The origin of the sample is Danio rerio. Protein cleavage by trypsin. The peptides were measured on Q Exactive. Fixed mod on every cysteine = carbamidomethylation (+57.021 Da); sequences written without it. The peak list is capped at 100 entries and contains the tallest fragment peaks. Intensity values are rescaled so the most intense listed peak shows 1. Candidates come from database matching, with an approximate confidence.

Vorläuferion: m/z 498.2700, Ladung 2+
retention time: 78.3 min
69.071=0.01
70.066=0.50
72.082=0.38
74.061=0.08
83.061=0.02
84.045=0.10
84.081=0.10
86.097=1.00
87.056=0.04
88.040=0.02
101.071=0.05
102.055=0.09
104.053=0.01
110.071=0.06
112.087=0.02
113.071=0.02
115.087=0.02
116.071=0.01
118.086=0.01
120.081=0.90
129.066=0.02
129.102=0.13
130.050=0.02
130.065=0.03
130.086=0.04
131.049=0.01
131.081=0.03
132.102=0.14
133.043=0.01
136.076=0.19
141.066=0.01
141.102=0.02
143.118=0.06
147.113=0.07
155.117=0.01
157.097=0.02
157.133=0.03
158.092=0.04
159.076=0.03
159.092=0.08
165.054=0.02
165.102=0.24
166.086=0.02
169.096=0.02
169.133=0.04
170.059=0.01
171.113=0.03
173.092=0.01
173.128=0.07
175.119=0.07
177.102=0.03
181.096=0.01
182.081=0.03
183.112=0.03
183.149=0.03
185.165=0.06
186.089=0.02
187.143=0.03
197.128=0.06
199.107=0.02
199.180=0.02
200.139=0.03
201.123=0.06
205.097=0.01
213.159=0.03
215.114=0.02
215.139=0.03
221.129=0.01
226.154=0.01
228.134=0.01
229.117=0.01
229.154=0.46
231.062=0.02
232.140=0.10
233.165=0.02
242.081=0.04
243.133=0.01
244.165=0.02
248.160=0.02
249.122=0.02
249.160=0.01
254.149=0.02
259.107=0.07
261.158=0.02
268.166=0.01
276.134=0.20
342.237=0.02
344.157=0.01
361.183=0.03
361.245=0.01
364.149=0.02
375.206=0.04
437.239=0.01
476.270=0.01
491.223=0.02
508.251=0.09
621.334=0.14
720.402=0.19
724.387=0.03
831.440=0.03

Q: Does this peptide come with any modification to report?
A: No, nothing to report.

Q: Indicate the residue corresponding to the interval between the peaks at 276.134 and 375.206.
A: The match is valine (V): gap 99.072, residue mass 99.068.

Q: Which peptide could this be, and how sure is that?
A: {"FQVIFEGR": "firm"}

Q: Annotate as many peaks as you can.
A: imm V (72.082), imm E-H2O (84.045), imm L/I (86.097), imm Q (101.071), imm E (102.055), imm R-NH3 (112.087), imm F (120.081), y1-NH3 (158.092), y1 (175.119), internal VI-CO (185.165), internal QV-CO (200.139), internal VI (213.159), y2-NH3 (215.114), internal QV (228.134), y2 (232.140), internal IF-CO (233.165), b2-NH3 (259.107), internal IF (261.158), b2 (276.134), y3-NH3 (344.157), y3 (361.183), b3 (375.206), y4-NH3 (491.223), y4 (508.251), y5 (621.334), y6 (720.402), y7-NH3 (831.440)

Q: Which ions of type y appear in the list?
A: y1, y2, y3, y4, y5 and y6.

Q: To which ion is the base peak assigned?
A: Ion imm L/I is the peak at m/z 86.097: the immonium ion of leucine or isoleucine.

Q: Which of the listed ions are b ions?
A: b2 and b3.